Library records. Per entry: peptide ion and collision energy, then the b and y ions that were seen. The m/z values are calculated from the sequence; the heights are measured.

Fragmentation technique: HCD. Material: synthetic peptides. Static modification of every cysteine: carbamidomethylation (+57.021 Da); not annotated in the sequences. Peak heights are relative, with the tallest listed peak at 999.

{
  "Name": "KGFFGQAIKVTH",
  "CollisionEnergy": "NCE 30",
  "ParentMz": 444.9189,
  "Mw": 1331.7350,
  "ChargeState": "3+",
  "mass": [156.077, 186.124, 242.648, 257.124, 269.145, 299.190, 333.192, 334.708, 356.193, 368.692, 398.737, 427.248, 480.261, 484.288, 500.782, 537.282, 538.816, 574.317, 589.340, 597.372, 602.827, 665.341, 668.409, 736.378, 796.468, 849.462, 853.489, 1000.557],
  "RelativeIntensity": [835, 49, 82, 459, 33, 131, 33, 115, 295, 33, 33, 262, 82, 672, 540, 197, 49, 229, 65, 360, 999, 213, 344, 311, 49, 131, 246, 82],
  "ion": ["y1+", "b2+", "y4++", "y2+", "b5++", "y5++", "b3+", "y6++", "y3+", "b7++", "y7++", "y8++", "b4+", "y4+", "y9++", "b5+", "b10++", "y10++", "b11++", "y5+", "y11++", "b6+", "y6+", "b7+", "y7+", "b8+", "y8+", "y9+"]
}

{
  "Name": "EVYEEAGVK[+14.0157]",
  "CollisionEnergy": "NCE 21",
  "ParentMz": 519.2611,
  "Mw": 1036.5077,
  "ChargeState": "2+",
  "mass": [161.128, 229.118, 260.197, 317.218, 323.674, 388.255, 392.182, 405.206, 454.740, 517.298, 521.224, 646.341, 809.404],
  "RelativeIntensity": [110, 260, 20, 160, 10, 240, 20, 999, 30, 450, 10, 490, 819],
  "ion": ["y1+", "b2+", "y2+", "y3+", "y6++", "y4+", "b3+", "y7++", "y8++", "y5+", "b4+", "y6+", "y7+"]
}

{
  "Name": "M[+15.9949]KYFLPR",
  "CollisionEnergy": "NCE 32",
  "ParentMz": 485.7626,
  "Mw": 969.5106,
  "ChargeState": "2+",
  "mass": [175.119, 272.172, 276.138, 385.256, 412.245, 439.201, 532.324, 695.388, 823.482],
  "RelativeIntensity": [320, 180, 130, 100, 60, 70, 539, 999, 100],
  "ion": ["y1+", "y2+", "b2+", "y3+", "y6++", "b3+", "y4+", "y5+", "y6+"]
}

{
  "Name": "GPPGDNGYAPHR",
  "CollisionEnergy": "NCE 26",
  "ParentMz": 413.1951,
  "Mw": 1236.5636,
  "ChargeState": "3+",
  "mass": [155.081, 175.119, 205.119, 240.638, 252.134, 312.178, 407.701, 409.231, 465.215, 480.268, 493.726, 538.226, 542.252, 595.247, 643.331, 700.353, 758.310, 814.395, 929.422, 986.444],
  "RelativeIntensity": [350, 120, 70, 20, 20, 40, 20, 490, 20, 280, 40, 20, 999, 50, 100, 130, 10, 80, 60, 150],
  "ion": ["b2+", "y1+", "y3++", "y4++", "b3+", "y2+", "y7++", "y3+", "y8++", "y4+", "y9++", "b6+", "y10++", "b7+", "y5+", "y6+", "b8+", "y7+", "y8+", "y9+"]
}

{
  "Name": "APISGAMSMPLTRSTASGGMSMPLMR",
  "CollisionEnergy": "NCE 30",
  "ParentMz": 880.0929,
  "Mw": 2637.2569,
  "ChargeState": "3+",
  "mass": [169.097, 175.119, 282.181, 369.213, 426.235, 497.272, 516.296, 628.312, 647.337, 715.344, 734.369, 791.879, 846.385, 848.421, 896.947, 922.431, 962.467, 979.452, 1005.983, 1066.484, 1071.503, 1107.022, 1135.533, 1179.049, 1235.591, 1284.117, 1325.601],
  "RelativeIntensity": [480, 80, 160, 120, 107, 120, 53, 53, 27, 40, 53, 40, 27, 40, 493, 13, 226, 53, 519, 53, 400, 200, 519, 999, 306, 13, 27],
  "ion": ["b2+", "y1+", "b3+", "b4+", "b5+", "b6+", "y4+", "b7+", "y5+", "b8+", "y6+", "y15++", "b9+", "y16++", "y17++", "y8+", "y18++", "y9+", "y19++", "y10+", "y20++", "y21++", "y22++", "y23++", "y24++", "y25++", "y13+"]
}

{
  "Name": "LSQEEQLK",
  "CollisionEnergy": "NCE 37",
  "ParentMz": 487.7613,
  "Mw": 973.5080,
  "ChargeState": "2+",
  "mass": [147.113, 201.123, 259.153, 260.197, 388.255, 517.298, 646.341, 774.399, 861.431],
  "RelativeIntensity": [999, 643, 152, 356, 237, 322, 423, 186, 728],
  "ion": ["y1+", "b2+", "y4++", "y2+", "y3+", "y4+", "y5+", "y6+", "y7+"]
}

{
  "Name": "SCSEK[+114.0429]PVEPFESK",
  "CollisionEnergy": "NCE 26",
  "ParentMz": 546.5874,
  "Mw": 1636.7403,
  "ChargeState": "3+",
  "mass": [147.113, 234.145, 248.070, 304.158, 335.102, 353.645, 363.187, 402.171, 418.213, 451.705, 464.145, 466.740, 510.256, 516.227, 587.809, 607.309, 652.330, 695.846, 706.282, 736.351, 775.861, 835.420, 902.404, 932.472, 1031.446, 1174.610],
  "RelativeIntensity": [50, 150, 340, 300, 40, 110, 40, 50, 20, 120, 70, 380, 90, 130, 170, 999, 40, 370, 260, 360, 20, 110, 80, 430, 70, 10],
  "ion": ["y1+", "y2+", "b2+", "y5++", "b3+", "b5++", "y3+", "b6++", "y7++", "b7++", "b4+", "y8++", "y4+", "b8++", "y9++", "y5+", "y10++", "y11++", "b5+", "y6+", "y12++", "y7+", "b7+", "y8+", "b8+", "y9+"]
}

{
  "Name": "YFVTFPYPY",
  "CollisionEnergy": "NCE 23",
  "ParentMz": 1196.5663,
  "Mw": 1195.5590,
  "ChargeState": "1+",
  "mass": [279.134, 311.139, 410.207, 442.197, 511.255, 539.250, 658.324, 686.318, 755.376, 787.366, 886.435, 918.440, 1015.492],
  "RelativeIntensity": [500, 20, 30, 20, 40, 999, 180, 200, 50, 90, 30, 180, 20],
  "ion": ["y2+", "b2+", "b3+", "y3+", "b4+", "y4+", "b5+", "y5+", "b6+", "y6+", "y7+", "b7+", "b8+"]
}

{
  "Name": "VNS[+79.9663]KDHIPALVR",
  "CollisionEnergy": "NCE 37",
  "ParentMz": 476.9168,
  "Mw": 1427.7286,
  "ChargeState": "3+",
  "mass": [175.119, 214.119, 274.187, 278.184, 381.153, 387.271, 458.309, 555.361, 624.239, 668.445, 761.298, 805.504, 920.531],
  "RelativeIntensity": [190, 20, 30, 150, 20, 100, 230, 999, 20, 50, 40, 50, 30],
  "ion": ["y1+", "b2+", "y2+", "y5++", "b6++", "y3+", "y4+", "y5+", "b5+", "y6+", "b6+", "y7+", "y8+"]
}

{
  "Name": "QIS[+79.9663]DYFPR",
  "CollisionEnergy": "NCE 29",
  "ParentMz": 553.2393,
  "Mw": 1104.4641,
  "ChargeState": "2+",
  "mass": [175.119, 242.150, 272.172, 419.240, 582.303, 697.330, 864.329],
  "RelativeIntensity": [120, 60, 999, 589, 539, 160, 200],
  "ion": ["y1+", "b2+", "y2+", "y3+", "y4+", "y5+", "y6+"]
}